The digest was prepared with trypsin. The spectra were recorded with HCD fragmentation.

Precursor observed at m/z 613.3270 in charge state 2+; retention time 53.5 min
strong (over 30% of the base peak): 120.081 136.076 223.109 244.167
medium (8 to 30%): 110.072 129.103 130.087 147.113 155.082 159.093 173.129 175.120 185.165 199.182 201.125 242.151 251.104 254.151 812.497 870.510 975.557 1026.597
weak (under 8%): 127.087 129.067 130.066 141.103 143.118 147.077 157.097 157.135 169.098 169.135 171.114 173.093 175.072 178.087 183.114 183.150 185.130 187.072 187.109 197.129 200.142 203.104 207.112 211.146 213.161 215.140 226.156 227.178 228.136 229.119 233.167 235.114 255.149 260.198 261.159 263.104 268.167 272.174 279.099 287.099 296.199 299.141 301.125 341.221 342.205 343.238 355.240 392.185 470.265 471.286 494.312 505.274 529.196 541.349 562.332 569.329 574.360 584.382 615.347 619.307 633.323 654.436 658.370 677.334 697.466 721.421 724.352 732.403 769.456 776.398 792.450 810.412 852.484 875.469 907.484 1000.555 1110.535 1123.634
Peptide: SYYDILQVPK, probability 99%
Chemical formula: C58H88N12O17; Calculated monoisotopic mass: 1224.6390 Da; Precursor error: +0.3 ppm; Matched intensity: 43%; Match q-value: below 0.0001; Residues whose order the peaks leave open: S1-Y2, L6-Q7
Marked peaks:
129.103	y1-H2O
130.087	y1-NH3
136.076	imm Y
147.113	y1
223.109	a2
226.156	y2-H2O
244.167	y2
251.104	b2
341.221	internal LQV
342.205	internal DIL
343.238	y3
392.185	internal YDI
470.265	internal DILQ
529.196	b4
584.382	y5
697.466	y6
812.497	y7
975.557	y8
Further peaks fit a co-eluting peptide: VPGVTDLGLVPR (2+), giving y1 175.120, b2 197.129, b3 254.151, y2 272.174, y5 541.349, y6 654.436, y7 769.456, b9 852.484, y8 870.510, y10 1026.597